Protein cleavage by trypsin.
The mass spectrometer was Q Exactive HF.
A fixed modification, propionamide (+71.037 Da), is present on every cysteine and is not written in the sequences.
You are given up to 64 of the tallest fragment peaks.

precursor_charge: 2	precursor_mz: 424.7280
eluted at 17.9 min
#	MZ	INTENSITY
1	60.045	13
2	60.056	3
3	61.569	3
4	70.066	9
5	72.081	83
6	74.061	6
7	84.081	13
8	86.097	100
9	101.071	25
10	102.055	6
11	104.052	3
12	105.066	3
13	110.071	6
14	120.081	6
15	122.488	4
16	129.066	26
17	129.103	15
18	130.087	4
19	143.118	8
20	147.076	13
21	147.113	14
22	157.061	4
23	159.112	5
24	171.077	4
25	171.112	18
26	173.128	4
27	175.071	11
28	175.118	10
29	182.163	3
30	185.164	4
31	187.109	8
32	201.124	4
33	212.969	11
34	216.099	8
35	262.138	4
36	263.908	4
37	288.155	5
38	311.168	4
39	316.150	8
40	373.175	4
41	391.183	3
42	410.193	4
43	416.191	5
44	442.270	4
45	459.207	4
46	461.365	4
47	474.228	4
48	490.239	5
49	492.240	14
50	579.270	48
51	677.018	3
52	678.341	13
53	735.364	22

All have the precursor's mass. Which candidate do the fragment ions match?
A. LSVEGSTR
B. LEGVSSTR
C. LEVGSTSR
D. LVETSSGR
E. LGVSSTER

Result: E, LGVSSTER.

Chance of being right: 98%
Explained peaks: immonium L/I = 86.097, immonium V = 72.081, y5 = 579.270, y7 = 735.364, b2 = 171.112, y4 = 492.240, int(SS-CO) = 147.076, y6 = 678.341, immonium S = 60.045, int(SS) = 175.071, y1 = 175.118, a2 = 143.118, int(VS) = 187.109, immonium E = 102.055, immonium T = 74.061, int(VS-CO) = 159.112, y4-H2O = 474.228, int(SS-H2O) = 157.061